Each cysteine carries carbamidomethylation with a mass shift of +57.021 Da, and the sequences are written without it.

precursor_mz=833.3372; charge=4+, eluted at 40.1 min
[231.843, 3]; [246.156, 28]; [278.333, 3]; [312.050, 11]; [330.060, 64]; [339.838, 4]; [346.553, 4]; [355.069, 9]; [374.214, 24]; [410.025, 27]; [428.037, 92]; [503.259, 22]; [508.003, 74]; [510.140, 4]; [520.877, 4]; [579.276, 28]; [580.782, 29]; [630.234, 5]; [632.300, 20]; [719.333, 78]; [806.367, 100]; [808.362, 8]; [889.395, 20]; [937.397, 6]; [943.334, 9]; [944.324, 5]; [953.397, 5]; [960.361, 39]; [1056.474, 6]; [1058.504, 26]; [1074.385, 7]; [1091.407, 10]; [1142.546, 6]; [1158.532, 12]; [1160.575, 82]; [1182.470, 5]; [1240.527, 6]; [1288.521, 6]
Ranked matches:
#1 NASNDQSGEGMLGAGTGMDANGNGGNM(ox)SSEEQAR (prob. 0.50)
#2 NASNDQSGEGMLGAGTGM(ox)DANGNGGNMSSEEQAR (prob. 0.35)
The peaks do not settle the modification site.
Neutral mass: 3329.320 Da
Annotated peaks for the leading candidate:
[231.843, 3] "unknown"; [246.156, 28] "y2"; [278.333, 3] "unknown"; [312.050, 11] "unknown"; [330.060, 64] "unknown"; [339.838, 4] "unknown"; [346.553, 4] "unknown"; [355.069, 9] "unknown"; [374.214, 24] "y3"; [410.025, 27] "unknown"; [428.037, 92] "unknown"; [503.259, 22] "y4"; [508.003, 74] "unknown"; [510.140, 4] "unknown"; [520.877, 4] "unknown"; [579.276, 28] "unknown"; [580.782, 29] "unknown"; [630.234, 5] "unknown"; [632.300, 20] "y5"; [719.333, 78] "y6"; [806.367, 100] "y7"; [808.362, 8] "unknown"; [889.395, 20] "y8-CH4SO"; [937.397, 6] "unknown"; [943.334, 9] "b10-NH3"; [944.324, 5] "unknown"; [953.397, 5] "y8"; [960.361, 39] "b10"; [1056.474, 6] "unknown"; [1058.504, 26] "unknown"; [1074.385, 7] "b11-NH3"; [1091.407, 10] "b11"; [1142.546, 6] "unknown"; [1158.532, 12] "unknown"; [1160.575, 82] "unknown"; [1182.470, 5] "unknown"; [1240.527, 6] "unknown"; [1288.521, 6] "unknown"

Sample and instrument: Runs appear to be phosphoproteomic analyses (HAMMOC phosphopeptide enrichment) of Klebsiella pneumoniae and a magA-related sample. The digest was prepared with trypsin.